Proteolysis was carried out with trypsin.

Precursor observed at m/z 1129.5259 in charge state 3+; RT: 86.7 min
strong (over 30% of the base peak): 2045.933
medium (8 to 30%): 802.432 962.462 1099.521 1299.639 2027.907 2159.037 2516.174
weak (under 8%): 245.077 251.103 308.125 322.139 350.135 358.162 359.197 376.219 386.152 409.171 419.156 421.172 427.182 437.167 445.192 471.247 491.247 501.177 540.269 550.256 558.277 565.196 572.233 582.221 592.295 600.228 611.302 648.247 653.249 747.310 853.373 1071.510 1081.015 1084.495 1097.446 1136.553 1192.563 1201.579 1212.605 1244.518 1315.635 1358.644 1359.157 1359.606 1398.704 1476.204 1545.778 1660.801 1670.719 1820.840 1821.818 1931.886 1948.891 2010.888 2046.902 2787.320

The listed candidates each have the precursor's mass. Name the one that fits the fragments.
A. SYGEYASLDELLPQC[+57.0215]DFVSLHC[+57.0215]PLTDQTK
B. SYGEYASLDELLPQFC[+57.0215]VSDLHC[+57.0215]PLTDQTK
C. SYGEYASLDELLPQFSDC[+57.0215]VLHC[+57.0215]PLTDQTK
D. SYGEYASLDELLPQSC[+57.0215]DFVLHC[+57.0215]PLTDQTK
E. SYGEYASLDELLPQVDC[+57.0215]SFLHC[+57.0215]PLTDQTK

A
Matched b and y fragment ions: 23 for A, 20 for B, 20 for C, 20 for D and 21 for E.

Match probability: 0.99
Ions assigned: 376.219 y3; 491.247 y4; 592.295 y5; 802.432 y7; 962.462 y8; 1099.521 y9; 1212.605 y10; 1299.639 y11; 1398.704 y12; 1545.778 y13; 1660.801 y14; 1820.840 y15; 1948.891 y16; 2045.933 y17; 2159.037 y18; 1136.553 y19++; 2516.174 y21; 1358.644 y23++; 2787.320 y24; 251.103 b2; 308.125 b3; 437.167 b4; 600.228 b5; 359.197 y3-NH3; 1071.510 y18-NH3++; 1192.563 y20-NH3++; 419.156 b4-H2O; 582.221 b5-H2O; 653.249 b6-H2O; 853.373 b8-H2O; 1097.446 b10-H2O; 409.171 a4; 572.233 a5; 245.077 DE internal; 322.139 YAS internal; 350.135 YGE internal; 358.162 LDE internal; 386.152 PQC[+57.0215] internal; 421.172 GEYA internal; 445.192 SLDE internal; 471.247 LDEL internal; 501.177 PQC[+57.0215]D internal; 648.247 PQC[+57.0215]DF internal; 747.310 PQC[+57.0215]DFV internal; 1359.157 y23++ 13C